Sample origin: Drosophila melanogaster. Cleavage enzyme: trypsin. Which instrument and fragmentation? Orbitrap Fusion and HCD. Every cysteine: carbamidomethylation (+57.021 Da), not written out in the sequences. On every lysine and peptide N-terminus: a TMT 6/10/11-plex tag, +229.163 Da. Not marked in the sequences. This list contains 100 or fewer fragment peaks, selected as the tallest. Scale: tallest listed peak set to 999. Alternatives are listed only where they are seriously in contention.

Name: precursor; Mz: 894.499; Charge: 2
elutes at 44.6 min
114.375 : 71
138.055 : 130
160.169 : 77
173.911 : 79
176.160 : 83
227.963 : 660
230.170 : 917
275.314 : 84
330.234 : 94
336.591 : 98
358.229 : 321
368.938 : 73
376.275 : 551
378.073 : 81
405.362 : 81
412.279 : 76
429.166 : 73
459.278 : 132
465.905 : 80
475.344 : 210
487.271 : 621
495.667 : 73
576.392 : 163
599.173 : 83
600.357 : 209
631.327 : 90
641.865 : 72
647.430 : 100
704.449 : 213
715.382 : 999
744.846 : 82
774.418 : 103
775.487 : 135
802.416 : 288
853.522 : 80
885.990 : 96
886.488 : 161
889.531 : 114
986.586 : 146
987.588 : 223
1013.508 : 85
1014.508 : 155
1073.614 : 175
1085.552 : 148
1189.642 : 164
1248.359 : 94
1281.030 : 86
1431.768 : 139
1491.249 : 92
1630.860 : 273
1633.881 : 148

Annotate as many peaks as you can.
230.170	intact tag
330.234	a(1)
358.229	b(1)
376.275	y(1)
459.278	a(2)
475.344	y(2)
487.271	b(2)
576.392	y(3)
600.357	b(3)
647.430	y(4)
704.449	y(5)
715.382	b(4)
774.418	a(5)
775.487	y(6)
802.416	b(5)
885.990	prec-NH3++
886.488	prec-NH3++ iso1
889.531	y(7)
986.586	y(8)
1013.508	b(7)
1073.614	y(9)

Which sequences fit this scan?
QEIDSPNAGATVK, probability 0.99

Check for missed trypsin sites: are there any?
Missed sites: 0.